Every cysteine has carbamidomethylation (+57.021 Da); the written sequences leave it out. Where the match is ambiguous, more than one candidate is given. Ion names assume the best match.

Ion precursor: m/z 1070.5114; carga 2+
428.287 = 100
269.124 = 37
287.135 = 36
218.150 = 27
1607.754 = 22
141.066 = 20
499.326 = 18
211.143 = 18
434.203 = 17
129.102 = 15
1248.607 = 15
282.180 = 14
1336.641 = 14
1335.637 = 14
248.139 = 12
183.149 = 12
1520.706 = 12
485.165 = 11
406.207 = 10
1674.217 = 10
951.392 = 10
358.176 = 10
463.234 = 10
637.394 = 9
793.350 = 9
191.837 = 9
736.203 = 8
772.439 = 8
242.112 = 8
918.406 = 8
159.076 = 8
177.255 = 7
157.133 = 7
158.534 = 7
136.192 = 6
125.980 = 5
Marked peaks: 218.15 = y2 | 428.29 = y4 | 499.33 = y5 | 772.44 = y7 | 1248.61 = y11 | 1335.64 = y12 | 1520.71 = y14 | 1607.75 = y15 | 159.08 = b2 | 287.14 = b3 | 434.20 = b4 | 129.10 = y1-18 | 141.07 = b2-18 | 269.12 = b3-18 | 406.21 = a4 | 183.15 = int. PI-28 | 211.14 = int. PI | 282.18 = int. LAP | 1336.64 = y12 iso1
Candidates: {"GTQFVSNASCTTNCLAPIAK": "99%"}
Calculated monoisotopic mass: 2139.0089 Da; Error: -0.3 ppm; Measured neutral mass: 2139.008 Da

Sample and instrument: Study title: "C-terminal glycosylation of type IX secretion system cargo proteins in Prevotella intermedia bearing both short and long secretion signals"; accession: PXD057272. Material from Prevotella intermedia ATCC 25611 = DSM 20706 was analysed. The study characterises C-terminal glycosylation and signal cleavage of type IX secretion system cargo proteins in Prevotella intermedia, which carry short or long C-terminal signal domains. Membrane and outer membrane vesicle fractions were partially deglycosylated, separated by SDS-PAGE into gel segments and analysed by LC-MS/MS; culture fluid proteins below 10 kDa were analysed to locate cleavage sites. Experimental condition: strain: ATCC 25611; medium: brain-heart infusion and tryptic soy broth with hemin, vitamin K and cysteine; time: 24 h growth. For digestion, trypsin was used. Note that the instrument was Orbitrap Fusion Lumos.